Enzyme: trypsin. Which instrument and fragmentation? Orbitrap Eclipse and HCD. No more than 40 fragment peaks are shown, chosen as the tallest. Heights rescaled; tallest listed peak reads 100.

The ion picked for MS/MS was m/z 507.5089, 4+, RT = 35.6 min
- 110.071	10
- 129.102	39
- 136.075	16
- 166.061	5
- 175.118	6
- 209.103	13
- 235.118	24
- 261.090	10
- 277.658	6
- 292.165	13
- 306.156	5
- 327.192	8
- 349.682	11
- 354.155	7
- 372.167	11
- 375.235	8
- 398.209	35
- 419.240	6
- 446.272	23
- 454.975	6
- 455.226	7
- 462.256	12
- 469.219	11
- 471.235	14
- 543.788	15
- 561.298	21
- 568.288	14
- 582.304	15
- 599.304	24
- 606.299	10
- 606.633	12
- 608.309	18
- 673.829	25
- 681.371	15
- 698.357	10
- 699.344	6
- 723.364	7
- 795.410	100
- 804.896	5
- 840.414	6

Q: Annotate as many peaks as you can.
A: 175.118 is y1; 375.235 is y3; 446.272 is y4; 561.298 is y5; 698.357 is y6; 349.682 is y6++; 795.410 is y7; 398.209 is y7++; 462.256 is y8++; 543.788 is y9++; 608.309 is y10++; 673.829 is y11++; 723.364 is y12++; 804.896 is y13++; 840.414 is y14++; 606.299 is y15+++; 454.975 is y15++++; 419.240 is b4; 582.304 is b5; 681.371 is b6; 471.235 is b8++; 599.304 is y10-H2O++; 209.103 is int. HA; 235.118 is int. PH; 261.090 is int. ME; 292.165 is int. YK; 306.156 is int. PHA; 372.167 is int. HAY; 469.219 is int. PHAY; 568.288 is int. PHAYV; 110.071 is imm. H; 136.075 is imm. Y; 455.226 is y15++++ isotope; 606.633 is y15+++ isotope

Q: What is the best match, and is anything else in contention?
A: LPHAYVMEYKPHDASLR
Probability correct: 99%